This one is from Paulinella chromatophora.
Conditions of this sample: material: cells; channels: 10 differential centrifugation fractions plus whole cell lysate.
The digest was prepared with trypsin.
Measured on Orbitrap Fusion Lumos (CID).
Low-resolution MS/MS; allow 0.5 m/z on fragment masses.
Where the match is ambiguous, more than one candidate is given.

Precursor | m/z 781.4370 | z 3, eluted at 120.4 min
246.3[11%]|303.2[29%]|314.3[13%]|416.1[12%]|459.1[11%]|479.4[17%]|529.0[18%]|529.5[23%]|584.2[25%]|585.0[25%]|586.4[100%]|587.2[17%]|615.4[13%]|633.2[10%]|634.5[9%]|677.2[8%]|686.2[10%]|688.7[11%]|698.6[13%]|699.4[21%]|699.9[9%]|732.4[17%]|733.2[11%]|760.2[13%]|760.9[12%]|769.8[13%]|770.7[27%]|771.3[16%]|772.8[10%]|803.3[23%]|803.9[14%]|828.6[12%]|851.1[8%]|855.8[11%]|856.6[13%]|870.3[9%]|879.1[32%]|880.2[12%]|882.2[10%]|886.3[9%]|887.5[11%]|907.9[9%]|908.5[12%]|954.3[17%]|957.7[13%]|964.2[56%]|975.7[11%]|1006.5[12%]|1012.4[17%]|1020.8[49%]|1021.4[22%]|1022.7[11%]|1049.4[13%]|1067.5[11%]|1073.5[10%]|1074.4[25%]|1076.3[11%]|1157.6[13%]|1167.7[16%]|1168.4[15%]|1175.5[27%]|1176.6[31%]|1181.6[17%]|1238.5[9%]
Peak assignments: {"y2+": 246.3, "y3+": 303.2, "y4+": 416.1, "y11++": 584.2, "y6+": 586.4, "y6+ M+1": 587.2, "b6+": 633.2, "y7+": 699.4, "b7+": 732.4, "y15++": 770.7, "b8+": 803.3, "y8+": 828.6, "b17++": 879.1, "b19++": 964.2, "b10+": 975.7, "b20++": 1020.8, "b21++": 1049.4, "b11+": 1074.4, "y11+": 1167.7, "b12+": 1175.5}
What it could be:
* LVTYGVVAGDVTPIEEIGIIGAR (prob. 0.99)
Molecular formula: C106H176N26O33
Error: -0.1 ppm
Bonds covered: 12 of 22
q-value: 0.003